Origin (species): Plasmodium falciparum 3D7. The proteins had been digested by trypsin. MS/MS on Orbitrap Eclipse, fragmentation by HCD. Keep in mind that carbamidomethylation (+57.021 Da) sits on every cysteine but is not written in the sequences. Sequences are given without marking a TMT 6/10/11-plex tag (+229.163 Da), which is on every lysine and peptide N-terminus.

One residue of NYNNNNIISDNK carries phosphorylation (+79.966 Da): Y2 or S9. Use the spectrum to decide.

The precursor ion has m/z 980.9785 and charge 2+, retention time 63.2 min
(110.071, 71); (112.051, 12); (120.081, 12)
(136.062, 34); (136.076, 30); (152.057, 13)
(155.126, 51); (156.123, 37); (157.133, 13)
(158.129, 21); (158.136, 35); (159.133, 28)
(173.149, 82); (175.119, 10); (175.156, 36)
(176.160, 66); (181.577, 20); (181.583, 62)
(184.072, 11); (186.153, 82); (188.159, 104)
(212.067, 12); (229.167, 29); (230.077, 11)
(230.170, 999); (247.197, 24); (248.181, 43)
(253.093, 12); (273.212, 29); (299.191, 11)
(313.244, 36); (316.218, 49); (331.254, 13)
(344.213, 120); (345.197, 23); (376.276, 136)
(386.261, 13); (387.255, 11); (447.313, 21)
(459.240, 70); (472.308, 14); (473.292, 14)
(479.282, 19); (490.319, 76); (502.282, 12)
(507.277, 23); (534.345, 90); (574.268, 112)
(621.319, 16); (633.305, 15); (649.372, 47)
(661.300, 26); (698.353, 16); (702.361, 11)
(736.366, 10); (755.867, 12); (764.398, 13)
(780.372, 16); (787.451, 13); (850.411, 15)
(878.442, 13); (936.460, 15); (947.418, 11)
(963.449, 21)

Looking at b2 at 507.277, b3 at 621.319 and b6 at 963.449, the match is with S9, not with Y2. Site assignment: S9 (NYNNNNIIS(ph)DNK).

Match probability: 99%
Fragment assignments: 230.170 whole tag, 376.276 y1, 344.213 b1, 490.319 y2, 316.218 a1, 136.076 immonium Y, 507.277 b2, 963.449 b6, 479.282 a2, 621.319 b3, 473.292 y2-NH3, 472.308 y2-H2O, 787.451 y5-H3PO4